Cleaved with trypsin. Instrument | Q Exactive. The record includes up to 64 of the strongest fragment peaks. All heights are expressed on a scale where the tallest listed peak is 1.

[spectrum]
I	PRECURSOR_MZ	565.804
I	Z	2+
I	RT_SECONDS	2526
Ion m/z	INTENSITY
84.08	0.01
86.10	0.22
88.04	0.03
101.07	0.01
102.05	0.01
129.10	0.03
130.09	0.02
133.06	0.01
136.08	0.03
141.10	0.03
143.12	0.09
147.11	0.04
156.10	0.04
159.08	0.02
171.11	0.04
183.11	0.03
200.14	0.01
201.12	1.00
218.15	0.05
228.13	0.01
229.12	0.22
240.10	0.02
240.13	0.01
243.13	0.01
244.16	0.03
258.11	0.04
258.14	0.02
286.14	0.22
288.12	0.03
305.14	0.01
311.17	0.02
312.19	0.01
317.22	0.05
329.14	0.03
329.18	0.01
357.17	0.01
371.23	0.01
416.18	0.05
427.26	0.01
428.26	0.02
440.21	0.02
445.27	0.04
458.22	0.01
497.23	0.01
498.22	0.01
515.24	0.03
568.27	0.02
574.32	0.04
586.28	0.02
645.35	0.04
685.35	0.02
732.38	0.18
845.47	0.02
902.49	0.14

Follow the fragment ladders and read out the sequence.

Neutral mass 1129.593 Da (precursor m/z 565.804, 2+).

Here is the y series, read from the C-terminus and starting from water plus a proton (19.018):
y1 147.11: +128.09 = K
y2 218.15: +71.04 = A
y3 317.22: +99.07 = V
y4 445.27: +128.05 = Q
y5 574.32: +129.05 = E
y6 645.35: +71.03 = A
y7 732.38: +87.03 = S
y8 845.47: +113.09 = L/I
y9 902.49: +57.02 = G
Difference between MH+ and the last y ion: 228.11 = a gap that fits D + L/I, or E + V, or M + P (order open)

Take a proton (1.007) as the start and read the b series from the N-terminus:
b2 229.12: +228.11 = a gap that fits D + L/I, or E + V, or M + P (order open)
b3 286.14: +57.02 = G

So far the sequence reads <gap 228.11>GLSAEQVAK, with masses in place of the unread parts. L = Leu or Ile.

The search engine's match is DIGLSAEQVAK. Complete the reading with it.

228.11 Da is DI, whose residues add up to 228.111.
Total: 1129.598 Da calculated, 1129.593 Da from the precursor.

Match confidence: 99%
Annotation:
147.11: y1
218.15: y2
317.22: y3
445.27: y4
574.32: y5
645.35: y6
732.38: y7
845.47: y8
902.49: y9
229.12: b2
286.14: b3
129.10: y1-18
130.09: y1-17
200.14: y2-18
427.26: y4-18
88.04: a1
201.12: a2
258.14: a3
143.12: internal IG-28
159.08: internal SA
171.11: internal IG
228.13: internal QV
240.10: internal EQ-18
258.11: internal EQ
288.12: internal SAE
329.14: internal AEQ
329.18: internal GLSA
357.17: internal EQV
371.23: internal IGLS
416.18: internal SAEQ
84.08: K-17 immonium
86.10: L/I immonium
101.07: Q immonium
102.05: E immonium